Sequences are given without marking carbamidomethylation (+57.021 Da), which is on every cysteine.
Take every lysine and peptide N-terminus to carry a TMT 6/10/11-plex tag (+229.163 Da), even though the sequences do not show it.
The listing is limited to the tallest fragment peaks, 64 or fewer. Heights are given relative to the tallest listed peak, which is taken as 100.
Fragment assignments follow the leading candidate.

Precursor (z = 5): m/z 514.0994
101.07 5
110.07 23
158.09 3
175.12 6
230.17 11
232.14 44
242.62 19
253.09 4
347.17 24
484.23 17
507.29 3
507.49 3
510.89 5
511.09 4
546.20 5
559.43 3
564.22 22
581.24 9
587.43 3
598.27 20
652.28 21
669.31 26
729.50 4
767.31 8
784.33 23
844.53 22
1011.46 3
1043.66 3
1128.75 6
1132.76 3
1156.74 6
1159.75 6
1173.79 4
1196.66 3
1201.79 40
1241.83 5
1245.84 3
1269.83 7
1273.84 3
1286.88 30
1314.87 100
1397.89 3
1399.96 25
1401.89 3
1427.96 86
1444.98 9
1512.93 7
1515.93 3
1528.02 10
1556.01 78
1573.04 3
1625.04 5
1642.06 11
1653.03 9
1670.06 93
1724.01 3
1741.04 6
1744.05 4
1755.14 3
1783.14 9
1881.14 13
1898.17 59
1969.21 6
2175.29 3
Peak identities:
175.12	y(1)
232.14	y(2)
347.17	y(3)
484.23	y(4)
242.62	y(4)^2
598.27	y(5)
669.31	y(6)
784.33	y(7)
1011.46	y(9)
587.43	b(1)
729.50	b(3)
844.53	b(4)
1201.79	b(5)
1314.87	b(6)
1427.96	b(7)
1556.01	b(8)
1670.06	b(9)
1783.14	b(10)
1898.17	b(11)
1969.21	b(12)
158.09	y(1)-17
581.24	y(5)-17
652.28	y(6)-17
767.31	y(7)-17
1653.03	b(9)-17
1881.14	b(11)-17
559.43	a(1)
1173.79	a(5)
1286.88	a(6)
1399.96	a(7)
1528.02	a(8)
1642.06	a(9)
1755.14	a(10)
253.09	int(HD)
101.07	imm. Q
110.07	imm. H
230.17	tag ion
Possible sequences:
1. KAADKLIQNLDANHDGR (confidence 99%)
Modified residues: only the fixed ones; Elemental formula: C102[13C]12H191N30[15N]3O33; Mass error: +0.4 ppm; Intensity explained: 87%; Bonds covered: 15 of 16; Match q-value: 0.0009; Protein match: Protein S100-A16 (S100A16, Q96FQ6); Stretches of unproven order: none

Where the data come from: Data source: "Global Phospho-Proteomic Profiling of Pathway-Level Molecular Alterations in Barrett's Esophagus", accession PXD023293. The biological source of the sample is Homo sapiens. Conditions of this sample: material: esophageal biopsy; multiplexed: Barrett's esophagus, paired adjacent normal and non-Barrett's control biopsies. Enzyme used for proteolysis: trypsin. Run on Q Exactive HF-X. Fragment m/z values are singly charged equivalents where a charge could be assigned, and as recorded otherwise.